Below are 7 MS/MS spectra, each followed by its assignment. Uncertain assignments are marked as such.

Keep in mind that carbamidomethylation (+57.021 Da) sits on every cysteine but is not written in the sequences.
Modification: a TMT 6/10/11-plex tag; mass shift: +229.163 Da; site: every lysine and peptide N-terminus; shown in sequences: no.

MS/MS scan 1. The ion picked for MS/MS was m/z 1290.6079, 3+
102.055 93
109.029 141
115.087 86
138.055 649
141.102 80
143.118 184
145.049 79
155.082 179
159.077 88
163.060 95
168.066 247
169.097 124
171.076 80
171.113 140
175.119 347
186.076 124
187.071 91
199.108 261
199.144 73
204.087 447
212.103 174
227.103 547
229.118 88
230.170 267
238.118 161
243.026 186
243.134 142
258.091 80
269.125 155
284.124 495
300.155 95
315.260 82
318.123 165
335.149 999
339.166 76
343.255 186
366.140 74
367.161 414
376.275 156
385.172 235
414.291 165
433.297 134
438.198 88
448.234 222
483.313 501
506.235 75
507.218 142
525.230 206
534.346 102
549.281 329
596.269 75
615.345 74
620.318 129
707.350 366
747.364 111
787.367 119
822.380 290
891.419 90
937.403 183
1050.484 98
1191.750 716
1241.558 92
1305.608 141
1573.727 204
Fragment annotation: no assignments
Suggested sequence: no peptide assigned

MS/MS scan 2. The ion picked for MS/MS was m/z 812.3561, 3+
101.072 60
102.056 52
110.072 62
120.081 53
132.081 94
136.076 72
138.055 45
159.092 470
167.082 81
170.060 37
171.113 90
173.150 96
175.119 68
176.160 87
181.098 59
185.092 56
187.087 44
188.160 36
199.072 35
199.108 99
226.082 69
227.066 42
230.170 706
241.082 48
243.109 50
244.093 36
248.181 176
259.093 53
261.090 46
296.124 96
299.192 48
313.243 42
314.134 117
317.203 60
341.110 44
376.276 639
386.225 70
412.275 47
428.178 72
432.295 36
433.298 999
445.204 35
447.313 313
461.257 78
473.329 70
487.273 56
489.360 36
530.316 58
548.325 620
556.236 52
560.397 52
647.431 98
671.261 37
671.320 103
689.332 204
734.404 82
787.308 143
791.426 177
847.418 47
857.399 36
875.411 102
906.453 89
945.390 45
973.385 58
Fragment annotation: no assignments
Suggested sequence: no peptide assigned

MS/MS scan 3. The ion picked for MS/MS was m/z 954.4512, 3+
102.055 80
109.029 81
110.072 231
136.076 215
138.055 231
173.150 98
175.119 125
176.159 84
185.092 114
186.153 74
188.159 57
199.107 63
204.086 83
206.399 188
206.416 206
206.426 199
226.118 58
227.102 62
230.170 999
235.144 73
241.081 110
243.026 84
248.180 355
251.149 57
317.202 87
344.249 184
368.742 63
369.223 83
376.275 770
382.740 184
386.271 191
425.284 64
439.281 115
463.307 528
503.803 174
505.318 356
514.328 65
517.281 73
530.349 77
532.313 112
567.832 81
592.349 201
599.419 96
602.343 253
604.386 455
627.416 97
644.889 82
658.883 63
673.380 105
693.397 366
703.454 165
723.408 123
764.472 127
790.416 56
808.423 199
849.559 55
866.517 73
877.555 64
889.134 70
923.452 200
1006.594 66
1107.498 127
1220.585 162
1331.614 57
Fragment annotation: 230.170 [cleaved tag], 376.275 [y1], 463.307 [y2], 693.397 [y4], 602.343 [b9-H3PO4(2+)], 110.072 [imm H], 592.349 [y3], 923.452 [y6], 808.423 [y5], 386.271 [b1], 382.740 [b4(2+)], 503.803 [b6(2+)], 1220.585 [y9-H3PO4], 764.472 [b4], 1107.498 [y8-H3PO4], 723.408 [b11-H3PO4(2+)], 439.281 [b5(2+)], 532.313 [b7(2+)], 627.416 [b3], 599.419 [a3], 567.832 [b8(2+)], 102.055 [imm E], 1006.594 [b6], 514.328 [b2], 877.555 [b5], 658.883 [b10-H3PO4(2+)], 251.149 [LH internal], 790.416 [y5-H2O], 849.559 [a5]
Suggested sequence: RQLHLEGAS[+79.9663]LELS[+79.9663]DDDTESK
Conf.: 0.99
Not ruled out: nothing close

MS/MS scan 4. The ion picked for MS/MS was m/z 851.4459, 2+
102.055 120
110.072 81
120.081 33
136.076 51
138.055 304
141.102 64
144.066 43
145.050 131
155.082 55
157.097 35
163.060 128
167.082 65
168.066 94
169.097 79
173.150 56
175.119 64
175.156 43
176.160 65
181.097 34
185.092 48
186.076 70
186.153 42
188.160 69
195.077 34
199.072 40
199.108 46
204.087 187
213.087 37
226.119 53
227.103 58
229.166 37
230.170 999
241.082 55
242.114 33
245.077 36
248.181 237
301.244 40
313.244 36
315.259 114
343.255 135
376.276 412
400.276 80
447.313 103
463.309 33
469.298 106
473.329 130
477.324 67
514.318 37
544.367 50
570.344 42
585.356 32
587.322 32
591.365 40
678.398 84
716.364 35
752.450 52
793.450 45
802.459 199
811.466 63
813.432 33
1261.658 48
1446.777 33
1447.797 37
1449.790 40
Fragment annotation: 230.170 [cleaved tag], 376.276 [y1], 802.459 [prec-H3PO4(2+)], 343.255 [b1], 102.055 [imm E], 315.259 [a1], 469.298 [b3-H3PO4], 678.398 [y4], 400.276 [b2], 477.324 [y2], 1261.658 [y10-H3PO4], 570.344 [b4-H3PO4], 591.365 [y3], 813.432 [b6-H3PO4]
Suggested sequence: IGS[+79.9663]TENISNTK
Conf.: 0.80
Not ruled out: IGST[+79.9663]ENISNTK, 0.20

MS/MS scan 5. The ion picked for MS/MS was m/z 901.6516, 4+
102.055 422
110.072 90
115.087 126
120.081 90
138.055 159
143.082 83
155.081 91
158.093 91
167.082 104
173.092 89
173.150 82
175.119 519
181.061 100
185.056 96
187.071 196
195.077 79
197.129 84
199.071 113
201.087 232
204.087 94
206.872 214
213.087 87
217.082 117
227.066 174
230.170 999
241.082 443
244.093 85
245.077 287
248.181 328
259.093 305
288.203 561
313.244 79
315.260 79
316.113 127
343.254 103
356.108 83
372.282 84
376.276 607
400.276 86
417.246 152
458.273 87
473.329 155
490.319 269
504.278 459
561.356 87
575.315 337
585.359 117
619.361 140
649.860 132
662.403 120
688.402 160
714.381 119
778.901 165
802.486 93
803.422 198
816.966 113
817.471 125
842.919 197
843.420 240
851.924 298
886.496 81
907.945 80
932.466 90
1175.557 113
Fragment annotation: 230.170 [cleaved tag], 288.203 [y2], 175.119 [y1], 504.278 [y4], 102.055 [imm E], 575.315 [y5], 843.420 [b11-H3PO4(2+)], 803.422 [y7], 778.901 [b10-H3PO4(2+)], 688.402 [y6], 417.246 [y3], 649.860 [b8-H3PO4(2+)], 316.113 [AED internal], 714.381 [b9-H3PO4(2+)], 1175.557 [y11], 158.093 [y1-NH3], 932.466 [y8], 244.093 [EGG internal], 907.945 [b12-H3PO4(2+)]
Suggested sequence: KAEENAS[+79.9663]QEEEEAAEDEGGEEDLASELR at M+1
Conf.: 0.99
Not ruled out: nothing close

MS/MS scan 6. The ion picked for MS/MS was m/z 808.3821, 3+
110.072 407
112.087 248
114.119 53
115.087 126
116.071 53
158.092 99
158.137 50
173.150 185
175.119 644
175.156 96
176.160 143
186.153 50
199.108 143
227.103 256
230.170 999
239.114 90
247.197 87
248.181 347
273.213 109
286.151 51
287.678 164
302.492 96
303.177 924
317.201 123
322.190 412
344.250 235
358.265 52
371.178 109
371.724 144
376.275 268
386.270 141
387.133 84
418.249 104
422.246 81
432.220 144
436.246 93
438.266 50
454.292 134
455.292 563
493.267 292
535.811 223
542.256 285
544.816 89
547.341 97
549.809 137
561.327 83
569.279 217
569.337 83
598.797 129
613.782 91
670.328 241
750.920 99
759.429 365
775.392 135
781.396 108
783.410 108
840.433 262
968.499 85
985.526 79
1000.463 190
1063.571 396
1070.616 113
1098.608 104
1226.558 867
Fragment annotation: 230.170 [cleaved tag], 303.177 [y2], 1226.558 [y10], 175.119 [y1], 322.190 [b4-H3PO4(2+)], 110.072 [imm H], 493.267 [b7-H3PO4(2+)], 542.256 [b7(2+)], 227.103 [PE internal], 112.087 [imm R-NH3], 670.328 [y5], 569.279 [y4], 1000.463 [y8], 287.678 [b3(2+)], 432.220 [y3], 371.724 [b5-H3PO4(2+)], 199.108 [PE-CO internal], 549.809 [b8-H3PO4(2+)], 775.392 [prec-H3PO4(3+)], 598.797 [b8(2+)], 317.201 [b1], 371.178 [b4(2+)], 783.410 [y6], 1098.608 [b8-H3PO4], 418.249 [b2], 158.092 [y1-NH3], 436.246 [b6-H3PO4(2+)], 613.782 [y10(2+)], 239.114 [TH internal], 387.133 [PEC internal], 985.526 [b7-H3PO4], 286.151 [y2-NH3]
Suggested sequence: STRS[+79.9663]VENLPECGITHEQR at M+1
Conf.: 0.99
Not ruled out: nothing close

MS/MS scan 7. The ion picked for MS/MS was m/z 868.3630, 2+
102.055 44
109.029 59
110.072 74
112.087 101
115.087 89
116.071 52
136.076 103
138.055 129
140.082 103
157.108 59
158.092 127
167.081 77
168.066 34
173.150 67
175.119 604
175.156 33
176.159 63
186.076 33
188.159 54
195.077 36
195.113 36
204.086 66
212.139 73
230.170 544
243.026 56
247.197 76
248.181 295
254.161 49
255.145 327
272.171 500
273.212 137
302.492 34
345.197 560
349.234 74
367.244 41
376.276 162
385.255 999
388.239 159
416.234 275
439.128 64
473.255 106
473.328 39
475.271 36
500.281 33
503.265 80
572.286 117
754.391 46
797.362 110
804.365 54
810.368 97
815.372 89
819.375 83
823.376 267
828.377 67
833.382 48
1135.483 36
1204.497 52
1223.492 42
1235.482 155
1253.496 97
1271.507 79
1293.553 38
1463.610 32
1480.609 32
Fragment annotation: 385.255 [y3], 175.119 [y1], 345.197 [b1], 230.170 [cleaved tag], 272.171 [y2], 255.145 [y2-NH3], 416.234 [b2], 823.376 [y6], 388.239 [a2], 158.092 [y1-NH3], 572.286 [b4-H3PO4], 136.076 [imm Y], 112.087 [imm R-NH3], 1253.496 [b9-H3PO4], 815.372 [b6-H3PO4], 819.375 [prec-H3PO4(2+)], 503.265 [b3], 439.128 [DCY internal], 157.108 [y1-H2O], 254.161 [y2-H2O], 367.244 [y3-H2O], 1293.553 [y11-H3PO4], 475.271 [a3], 1135.483 [y9-H3PO4], 500.281 [y4]
Suggested sequence: DASS[+79.9663]QDCYDIPR
Conf.: 0.98
Not ruled out: nothing close

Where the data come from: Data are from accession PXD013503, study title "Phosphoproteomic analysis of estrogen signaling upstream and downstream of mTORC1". The sample is from Homo sapiens. Tandem mass spectra were obtained on Q Exactive.